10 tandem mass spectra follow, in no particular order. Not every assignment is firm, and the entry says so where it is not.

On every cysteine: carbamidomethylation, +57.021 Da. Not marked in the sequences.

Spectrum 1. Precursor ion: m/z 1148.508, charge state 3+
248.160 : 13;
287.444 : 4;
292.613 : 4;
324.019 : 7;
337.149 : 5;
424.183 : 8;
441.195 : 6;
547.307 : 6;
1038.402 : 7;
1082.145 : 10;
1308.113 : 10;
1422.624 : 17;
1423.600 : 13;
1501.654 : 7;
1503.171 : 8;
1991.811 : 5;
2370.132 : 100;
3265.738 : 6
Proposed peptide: EAGPSSADDDEPQTDIDFYVDRDMINIADTK (confidence 0.60)
Fragment ions: 2370.132 y20+, 1422.624 y24++, 248.160 y2+, 424.183 b5-H2O+, 1501.654 y26++, 547.307 y5+, 337.149 b4-H2O+

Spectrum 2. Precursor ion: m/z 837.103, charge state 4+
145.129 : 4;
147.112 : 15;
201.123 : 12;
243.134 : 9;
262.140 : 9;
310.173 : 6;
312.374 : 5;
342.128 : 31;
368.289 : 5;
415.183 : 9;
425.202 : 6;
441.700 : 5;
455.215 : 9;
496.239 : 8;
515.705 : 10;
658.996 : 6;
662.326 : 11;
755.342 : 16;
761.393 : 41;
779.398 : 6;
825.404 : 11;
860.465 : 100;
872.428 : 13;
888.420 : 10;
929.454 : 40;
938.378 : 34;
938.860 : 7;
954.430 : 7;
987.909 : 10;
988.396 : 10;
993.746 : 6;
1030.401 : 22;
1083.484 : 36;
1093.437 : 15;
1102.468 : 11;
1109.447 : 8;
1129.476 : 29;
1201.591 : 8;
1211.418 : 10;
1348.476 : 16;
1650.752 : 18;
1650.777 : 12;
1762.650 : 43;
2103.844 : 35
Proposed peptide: SPGKAEDDDDVIEVLDDALHSDDDADSDEDK (confidence 0.90)
Fragment ions: 1762.650 y16+, 2103.844 y19+, 938.378 y17++, 1129.476 b11+, 1030.401 b10+, 1348.476 y12+, 147.112 y1+, 987.909 y18++, 1211.418 y11+, 515.705 b10++, 262.140 y2+, 415.183 int(LDDA)

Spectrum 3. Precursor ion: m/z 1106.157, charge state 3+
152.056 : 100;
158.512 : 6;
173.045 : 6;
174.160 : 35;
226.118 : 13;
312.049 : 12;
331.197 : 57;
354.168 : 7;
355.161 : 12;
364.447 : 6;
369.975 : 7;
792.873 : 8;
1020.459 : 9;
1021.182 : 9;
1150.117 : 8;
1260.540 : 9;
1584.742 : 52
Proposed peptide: VEAETM(+15.99)EVDEQPQETPQVDDEEDLNVPSK (confidence 0.60)
Fragment ions: 331.197 y3+, 1584.742 y14+, 355.161 int(EQP), 1020.459 y18++, 1260.540 y11+, 792.873 y14++

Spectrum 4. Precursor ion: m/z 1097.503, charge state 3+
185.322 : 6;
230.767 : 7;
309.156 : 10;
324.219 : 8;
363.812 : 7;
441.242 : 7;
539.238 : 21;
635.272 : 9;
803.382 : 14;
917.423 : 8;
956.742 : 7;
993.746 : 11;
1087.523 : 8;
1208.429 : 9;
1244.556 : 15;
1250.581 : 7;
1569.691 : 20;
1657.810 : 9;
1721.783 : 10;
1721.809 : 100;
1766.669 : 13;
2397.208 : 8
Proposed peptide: MHGNVPGAAMYNPTQPGPGYYVANPM(+15.99)QQQR (confidence 0.60)
Fragment ions: 1721.809 y15+, 539.238 b5+, 1569.691 b15+, 1244.556 b24++, 803.382 y6+, 309.156 int(PGPG), 1657.810 y15-CH4SO+, 1087.523 y9+, 917.423 y7+, 1250.581 y10+

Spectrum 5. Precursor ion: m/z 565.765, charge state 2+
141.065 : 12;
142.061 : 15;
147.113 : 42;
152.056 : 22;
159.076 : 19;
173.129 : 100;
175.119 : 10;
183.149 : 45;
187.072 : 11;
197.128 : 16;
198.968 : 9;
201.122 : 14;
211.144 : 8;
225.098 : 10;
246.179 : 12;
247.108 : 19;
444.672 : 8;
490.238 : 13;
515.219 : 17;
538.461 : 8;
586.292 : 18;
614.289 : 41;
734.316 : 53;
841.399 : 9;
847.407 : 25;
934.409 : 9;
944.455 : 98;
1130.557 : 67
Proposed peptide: GEPLDEDEVK (confidence 0.90)
Fragment ions: 944.455 y8+, 734.316 y6+, 147.113 y1+, 847.407 y7+, 159.076 a2+, 246.179 y2+, 187.072 b2+

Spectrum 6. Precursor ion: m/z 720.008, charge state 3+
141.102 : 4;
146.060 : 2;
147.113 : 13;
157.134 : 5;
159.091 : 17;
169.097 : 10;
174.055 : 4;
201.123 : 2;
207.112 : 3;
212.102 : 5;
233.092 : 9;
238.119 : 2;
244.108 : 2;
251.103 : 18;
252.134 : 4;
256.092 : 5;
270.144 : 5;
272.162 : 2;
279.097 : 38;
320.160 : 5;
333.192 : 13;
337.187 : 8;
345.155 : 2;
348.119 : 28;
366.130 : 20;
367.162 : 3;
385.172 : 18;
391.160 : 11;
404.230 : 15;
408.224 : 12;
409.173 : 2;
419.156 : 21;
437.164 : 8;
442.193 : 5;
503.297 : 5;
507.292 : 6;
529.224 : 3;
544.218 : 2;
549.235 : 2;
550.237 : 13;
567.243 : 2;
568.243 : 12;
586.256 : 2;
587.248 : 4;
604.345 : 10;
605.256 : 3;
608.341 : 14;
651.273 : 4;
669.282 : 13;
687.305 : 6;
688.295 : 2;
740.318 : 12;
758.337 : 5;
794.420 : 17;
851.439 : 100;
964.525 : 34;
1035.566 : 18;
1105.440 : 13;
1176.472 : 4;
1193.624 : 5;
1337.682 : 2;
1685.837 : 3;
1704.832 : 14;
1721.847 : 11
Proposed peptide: no reliable match

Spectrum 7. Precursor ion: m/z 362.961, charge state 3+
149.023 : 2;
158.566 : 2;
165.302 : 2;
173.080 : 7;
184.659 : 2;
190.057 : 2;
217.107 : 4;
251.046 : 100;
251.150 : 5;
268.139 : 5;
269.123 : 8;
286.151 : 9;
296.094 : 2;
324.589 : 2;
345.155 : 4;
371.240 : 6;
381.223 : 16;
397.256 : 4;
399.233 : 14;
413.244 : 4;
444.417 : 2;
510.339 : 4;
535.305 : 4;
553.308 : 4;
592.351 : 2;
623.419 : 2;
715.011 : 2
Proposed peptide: unknown

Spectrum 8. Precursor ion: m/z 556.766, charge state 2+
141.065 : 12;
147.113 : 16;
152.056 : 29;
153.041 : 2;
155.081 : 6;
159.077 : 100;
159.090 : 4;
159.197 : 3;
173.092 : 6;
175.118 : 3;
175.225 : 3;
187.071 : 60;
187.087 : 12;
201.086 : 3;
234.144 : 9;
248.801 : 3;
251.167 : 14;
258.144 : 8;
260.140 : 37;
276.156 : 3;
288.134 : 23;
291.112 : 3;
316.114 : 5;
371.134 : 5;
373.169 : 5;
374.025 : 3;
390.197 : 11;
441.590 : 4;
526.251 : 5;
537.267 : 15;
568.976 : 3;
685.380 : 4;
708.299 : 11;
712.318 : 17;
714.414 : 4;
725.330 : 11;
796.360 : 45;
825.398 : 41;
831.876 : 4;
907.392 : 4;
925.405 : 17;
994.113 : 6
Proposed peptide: TWLGEYESK (confidence 0.80)
Fragment ions: 825.398 y7+, 260.140 a2+, 288.134 b2+, 712.318 y6+, 147.113 y1+, 234.144 y2+, 526.251 y4+, 159.090 Imm-W

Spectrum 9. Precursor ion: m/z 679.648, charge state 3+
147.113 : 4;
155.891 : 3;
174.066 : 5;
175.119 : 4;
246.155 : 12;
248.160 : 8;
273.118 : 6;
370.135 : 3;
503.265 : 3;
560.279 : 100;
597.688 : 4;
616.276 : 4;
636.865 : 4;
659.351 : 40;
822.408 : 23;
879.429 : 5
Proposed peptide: none found

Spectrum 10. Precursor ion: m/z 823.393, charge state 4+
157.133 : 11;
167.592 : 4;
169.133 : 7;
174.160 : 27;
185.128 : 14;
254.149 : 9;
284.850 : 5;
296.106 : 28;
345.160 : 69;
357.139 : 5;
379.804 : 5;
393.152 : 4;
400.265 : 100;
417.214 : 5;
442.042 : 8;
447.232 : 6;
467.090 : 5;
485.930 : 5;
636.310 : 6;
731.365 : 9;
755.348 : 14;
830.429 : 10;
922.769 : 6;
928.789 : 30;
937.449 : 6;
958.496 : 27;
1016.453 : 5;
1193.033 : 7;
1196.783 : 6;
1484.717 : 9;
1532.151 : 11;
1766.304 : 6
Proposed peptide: IACYPVGSYHNPSFGGVGPSDAVQVESDPRK (confidence 0.60)
Fragment ions: 400.265 y3+, 345.160 b3+, 958.496 y8+, 185.128 b2+, 157.133 a2+, 830.429 y7+, 254.149 int(PVG), 731.365 y6+, 1484.717 y14+, 417.214 int(YPVG), 357.139 int(GPSD)

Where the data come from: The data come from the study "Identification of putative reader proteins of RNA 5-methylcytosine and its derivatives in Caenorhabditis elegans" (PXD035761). Biological source: Caenorhabditis elegans. Digestion: trypsin. The mass spectrometer was Q Exactive. Processing: isotope clusters collapsed and converted to charge 1; other peaks left as measured.